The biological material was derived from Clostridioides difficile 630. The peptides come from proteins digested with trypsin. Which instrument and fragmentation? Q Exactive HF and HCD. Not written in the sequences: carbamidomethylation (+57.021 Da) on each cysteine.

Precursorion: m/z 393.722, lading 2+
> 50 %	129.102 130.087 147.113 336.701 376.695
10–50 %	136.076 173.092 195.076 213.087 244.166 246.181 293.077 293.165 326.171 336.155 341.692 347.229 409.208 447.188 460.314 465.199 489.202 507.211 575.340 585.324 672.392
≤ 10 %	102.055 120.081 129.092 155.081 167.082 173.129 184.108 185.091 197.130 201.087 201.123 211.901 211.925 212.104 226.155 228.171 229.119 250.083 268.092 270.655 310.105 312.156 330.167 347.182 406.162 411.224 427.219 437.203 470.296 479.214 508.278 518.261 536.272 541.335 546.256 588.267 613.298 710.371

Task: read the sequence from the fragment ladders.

Precursor neutral mass is 785.429 Da (m/z 393.722, charge state 2+).

y ladder as read from the C-terminus, with water plus a proton (19.018) as the base:
y1 147.113: +128.095 = K
y2 246.181: +99.068 = V
y3 347.229: +101.048 = T
y4 460.314: +113.085 = L/I
y5 575.340: +115.026 = D
y6 672.392: +97.052 = P
From the last y ion to the whole peptide (MH+): 114.04 = N

For the matched peptide, NPDITVK, the calculated mass is 785.428 Da. These steps cannot tell L from I.

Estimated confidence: 0.99
Labelled peaks: y(1) (147.113), y(1)-17 (130.087), y(1)-18 (129.102), y(6)^2+ (336.701), y(3) (347.229), y(5) (575.340), y(2) (246.181), y(4) (460.314), internal PD (213.087), internal PDI (326.171), y(6) (672.392), b(2)-17 (195.076), internal TV (201.123), internal PDIT (427.219), internal TV-28 (173.129), internal DIT-18 (312.156), a(2) (184.108), b(2) (212.104), b(3)-17 (310.105), internal PD-28 (185.091), y(2)-18 (228.171), internal DIT (330.167), internal DI (229.119)